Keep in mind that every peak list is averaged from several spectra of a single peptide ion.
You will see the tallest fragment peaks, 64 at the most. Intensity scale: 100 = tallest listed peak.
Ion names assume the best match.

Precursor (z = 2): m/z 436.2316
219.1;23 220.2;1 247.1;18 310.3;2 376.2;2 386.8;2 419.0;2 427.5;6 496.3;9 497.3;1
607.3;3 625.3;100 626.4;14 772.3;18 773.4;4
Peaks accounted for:
* 496.3 = y4
* 625.3 = y5 +E
* 772.3 = y6 +F
* 247.1 = b2 +VF
* 376.2 = b3 +E
* 607.3 = y5-H2O
* 219.1 = a2
* 427.5 = parent-H2O 2+
* 497.3 = y4 13C
* 626.4 = y5 13C
* 773.4 = y6 13C
Candidates:
1. VFESVYK (almost certain)
Intensity explained: 97%; Order not fixed by the main ion series: S4-K7

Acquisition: Sample: Schizosaccharomyces pombe. Fragmentation mode: CID. Fragment tolerance: 0.5 m/z.